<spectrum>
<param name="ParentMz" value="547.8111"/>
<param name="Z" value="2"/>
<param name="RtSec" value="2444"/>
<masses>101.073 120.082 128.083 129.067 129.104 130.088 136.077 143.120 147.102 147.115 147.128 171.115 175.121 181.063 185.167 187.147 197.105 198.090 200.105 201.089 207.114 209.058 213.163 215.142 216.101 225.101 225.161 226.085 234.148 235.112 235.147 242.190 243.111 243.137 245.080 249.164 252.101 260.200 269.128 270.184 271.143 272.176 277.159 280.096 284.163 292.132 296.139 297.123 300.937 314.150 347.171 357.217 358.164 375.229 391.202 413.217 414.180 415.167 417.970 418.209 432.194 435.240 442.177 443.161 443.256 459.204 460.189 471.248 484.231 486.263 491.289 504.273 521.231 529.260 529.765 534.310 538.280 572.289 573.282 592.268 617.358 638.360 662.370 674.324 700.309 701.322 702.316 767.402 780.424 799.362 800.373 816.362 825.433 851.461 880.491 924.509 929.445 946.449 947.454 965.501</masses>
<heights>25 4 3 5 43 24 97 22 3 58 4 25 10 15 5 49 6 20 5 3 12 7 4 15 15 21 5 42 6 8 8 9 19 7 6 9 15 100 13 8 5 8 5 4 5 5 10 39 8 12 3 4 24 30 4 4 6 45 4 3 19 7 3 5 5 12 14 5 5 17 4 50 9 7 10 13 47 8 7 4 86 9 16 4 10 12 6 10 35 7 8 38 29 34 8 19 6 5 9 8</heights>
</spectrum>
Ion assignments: 101.07 [Q immonium], 136.08 [Y immonium], 143.12 [a2], 171.12 [b2], 175.12 [y1], 242.19 [a3], 270.18 [b3], 272.18 [y2], 413.22 [y6^2], 418.21 [y3-NH3], 435.24 [y3], 534.31 [y4], 662.37 [y5], 825.43 [y6], 924.51 [y7]
Putative IDs:
- AVVYQVYPR (secure)
Modifications: none
Precursor error: +14.3 ppm
Bonds covered: 7 of 8
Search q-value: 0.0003
Precursor neutral mass: 1093.608 Da
Order taken from the database: A1-V2
Probable co-eluting peptide: QNAYIEDLK/2 at m/z 547.29, with 147.12 [y1], 243.11 [b2], 260.20 [y2], 314.15 [b3], 375.23 [y3], 504.27 [y4], 617.36 [y5], 780.42 [y6], 851.46 [y7], 947.45 [b8], 965.50 [y8]

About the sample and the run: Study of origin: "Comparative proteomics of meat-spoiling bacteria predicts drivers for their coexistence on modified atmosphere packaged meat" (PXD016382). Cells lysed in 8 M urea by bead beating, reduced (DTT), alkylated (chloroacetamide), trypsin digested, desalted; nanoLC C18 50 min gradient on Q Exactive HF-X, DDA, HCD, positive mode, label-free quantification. Sample conditions: material: bacterial cells; medium: meat simulation medium; time: exponential growth phase. Proteolysis was carried out with trypsin. Fragmentation by HCD; spectra measured on Q Exactive HF-X.